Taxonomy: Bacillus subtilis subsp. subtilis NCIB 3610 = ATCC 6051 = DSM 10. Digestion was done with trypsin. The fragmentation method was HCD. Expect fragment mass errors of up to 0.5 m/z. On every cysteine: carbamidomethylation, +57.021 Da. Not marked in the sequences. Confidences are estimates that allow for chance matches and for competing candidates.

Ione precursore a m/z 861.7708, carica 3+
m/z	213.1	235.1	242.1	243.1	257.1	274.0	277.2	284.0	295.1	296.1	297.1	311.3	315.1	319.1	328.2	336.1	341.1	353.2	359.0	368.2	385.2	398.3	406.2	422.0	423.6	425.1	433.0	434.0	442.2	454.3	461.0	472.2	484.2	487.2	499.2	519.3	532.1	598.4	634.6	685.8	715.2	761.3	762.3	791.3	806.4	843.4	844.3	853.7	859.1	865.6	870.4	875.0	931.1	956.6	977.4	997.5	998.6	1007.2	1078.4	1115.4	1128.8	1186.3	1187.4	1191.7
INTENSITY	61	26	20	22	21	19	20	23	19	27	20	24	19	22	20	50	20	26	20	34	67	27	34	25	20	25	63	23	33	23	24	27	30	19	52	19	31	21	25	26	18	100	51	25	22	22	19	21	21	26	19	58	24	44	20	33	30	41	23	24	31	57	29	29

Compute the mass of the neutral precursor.
2582.291 Da, calculated as (m/z − 1.00728) × 3.

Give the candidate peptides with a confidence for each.
LVDGSVTYHGNGDGTIHVYNVPLR (prob. 99%)

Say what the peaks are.
213.1 (b2) | 328.2 (b3) | 368.2 (y3-NH3) | 385.2 (y3 or b4) | 472.2 (b5) | 484.2 (y4) | 499.2 (y8++) | 598.4 (y5) | 761.3 (y6) | 762.3 (y6 iso1) | 806.4 (y15++) | 843.4 (y7-NH3) | 875.0 (y16++) | 956.6 (y17++) | 997.5 (y8) | 1007.2 (y18++) | 1128.8 (y21++) | 1186.3 (y22++)

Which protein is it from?
Uncharacterized lipoprotein YdeJ (ydeJ, P96667), residues 150 to 173.

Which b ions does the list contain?
b2, b3 and b5.